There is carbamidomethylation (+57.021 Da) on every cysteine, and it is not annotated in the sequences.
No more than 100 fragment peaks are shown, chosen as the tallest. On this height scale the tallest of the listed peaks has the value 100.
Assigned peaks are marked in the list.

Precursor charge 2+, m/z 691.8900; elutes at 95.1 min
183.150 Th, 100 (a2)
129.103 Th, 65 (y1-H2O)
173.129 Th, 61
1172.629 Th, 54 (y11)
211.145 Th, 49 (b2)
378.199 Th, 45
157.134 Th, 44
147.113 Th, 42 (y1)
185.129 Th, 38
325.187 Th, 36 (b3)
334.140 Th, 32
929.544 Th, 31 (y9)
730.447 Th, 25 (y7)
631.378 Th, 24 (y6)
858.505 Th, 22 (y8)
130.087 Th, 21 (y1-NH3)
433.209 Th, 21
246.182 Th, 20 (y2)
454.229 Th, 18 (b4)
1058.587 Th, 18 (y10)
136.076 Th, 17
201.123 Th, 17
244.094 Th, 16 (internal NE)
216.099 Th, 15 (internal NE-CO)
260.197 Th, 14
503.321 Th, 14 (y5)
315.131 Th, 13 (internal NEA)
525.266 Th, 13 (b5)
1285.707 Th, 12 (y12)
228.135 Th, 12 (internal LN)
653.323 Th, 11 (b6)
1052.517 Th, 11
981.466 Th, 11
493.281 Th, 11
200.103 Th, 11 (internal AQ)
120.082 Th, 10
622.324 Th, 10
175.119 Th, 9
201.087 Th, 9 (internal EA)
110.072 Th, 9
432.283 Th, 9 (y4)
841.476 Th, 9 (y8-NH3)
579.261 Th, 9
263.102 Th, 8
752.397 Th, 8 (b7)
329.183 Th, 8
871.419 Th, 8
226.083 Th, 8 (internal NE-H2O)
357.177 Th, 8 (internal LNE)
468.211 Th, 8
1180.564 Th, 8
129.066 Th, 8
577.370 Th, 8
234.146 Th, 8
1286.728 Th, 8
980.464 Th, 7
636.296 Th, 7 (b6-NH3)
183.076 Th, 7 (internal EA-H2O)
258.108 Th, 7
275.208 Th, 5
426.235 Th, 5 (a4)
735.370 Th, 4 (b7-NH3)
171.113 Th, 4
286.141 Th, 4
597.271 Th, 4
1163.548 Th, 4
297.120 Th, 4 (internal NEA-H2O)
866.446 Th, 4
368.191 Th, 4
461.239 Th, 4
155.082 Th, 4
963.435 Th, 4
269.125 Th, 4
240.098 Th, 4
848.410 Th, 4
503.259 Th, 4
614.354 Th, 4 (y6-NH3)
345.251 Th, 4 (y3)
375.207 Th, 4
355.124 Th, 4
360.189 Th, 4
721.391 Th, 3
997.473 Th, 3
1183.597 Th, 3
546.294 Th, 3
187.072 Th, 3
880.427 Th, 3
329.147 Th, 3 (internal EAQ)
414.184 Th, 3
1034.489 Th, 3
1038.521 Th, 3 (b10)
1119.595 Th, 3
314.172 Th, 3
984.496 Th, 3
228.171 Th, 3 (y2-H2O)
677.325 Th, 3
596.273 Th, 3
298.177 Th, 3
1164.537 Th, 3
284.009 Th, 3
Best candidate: PLNEAQVQASVVK 99%
Modifications: none
Molecular formula: C60H103N17O20
Theoretical neutral mass: 1381.7565 Da
Precursor mass error: +6.4 ppm
Intensity explained: 56%
From protein: Treacle protein (TCOF1, Q13428)
Protein positions: 1305-1317
Taxon: Homo sapiens
Observed mass: 1381.765 Da
Order not shown by the fragments: none

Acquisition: The analysed material came from Homo sapiens. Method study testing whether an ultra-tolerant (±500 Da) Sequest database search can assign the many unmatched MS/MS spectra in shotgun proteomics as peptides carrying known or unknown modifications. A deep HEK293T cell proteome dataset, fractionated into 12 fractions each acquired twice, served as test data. How were the ions fragmented? By HCD.